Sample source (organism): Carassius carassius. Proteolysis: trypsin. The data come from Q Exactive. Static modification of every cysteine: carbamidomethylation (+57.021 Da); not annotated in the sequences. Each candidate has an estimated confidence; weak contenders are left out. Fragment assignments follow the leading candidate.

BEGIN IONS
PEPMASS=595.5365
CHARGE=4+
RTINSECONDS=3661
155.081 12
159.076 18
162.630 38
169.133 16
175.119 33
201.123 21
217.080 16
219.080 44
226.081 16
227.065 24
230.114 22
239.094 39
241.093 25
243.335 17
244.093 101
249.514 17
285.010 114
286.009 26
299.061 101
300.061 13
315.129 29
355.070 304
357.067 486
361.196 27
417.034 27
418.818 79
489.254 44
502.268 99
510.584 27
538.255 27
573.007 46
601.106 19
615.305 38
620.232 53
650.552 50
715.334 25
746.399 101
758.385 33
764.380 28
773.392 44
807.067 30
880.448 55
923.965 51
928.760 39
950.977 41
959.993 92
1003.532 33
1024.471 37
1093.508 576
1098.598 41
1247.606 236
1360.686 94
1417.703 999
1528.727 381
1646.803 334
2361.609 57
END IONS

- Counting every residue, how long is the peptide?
  20 residues.

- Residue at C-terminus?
  Residue: arginine (R).

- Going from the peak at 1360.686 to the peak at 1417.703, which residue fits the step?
  Gap of 57.017 observed, consistent with residue mass 57.021 for glycine (G).

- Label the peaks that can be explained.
  175.119 (y1); 361.196 (y2); 489.254 (y3); 746.399 (y5); 1003.532 (y7); 502.268 (y7^2); 1247.606 (y9); 1360.686 (y10); 1417.703 (y11); 773.392 (y12^2); 1646.803 (y13); 880.448 (y14^2); 923.965 (y15^2); 244.093 (b2); 315.129 (b3); 620.232 (b6); 615.305 (y9-H2O^2); 1528.727 (y12-NH3); 764.380 (y12-H2O^2); 950.977 (y16-NH3^2); 226.081 (b2-H2O); 227.065 (b2-NH3); 159.076 (internal AS); 201.123 (internal SL); 219.080 (internal AM[Oxidation]); 230.114 (internal TQ)

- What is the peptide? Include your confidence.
  DQAM[Oxidation]ASLTQGIEDEKKEQWR
Confidence in the match: 0.99

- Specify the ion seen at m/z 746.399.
  Peak at m/z 746.399, assigned y5: the last 5 residues (KEQWR), charge 1+.

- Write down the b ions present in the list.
  b2, b3 and b6.

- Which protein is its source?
  ATP synthase subunit b (LOC113107600, A0A6P6PX42, Carassius auratus), residues 136 to 155.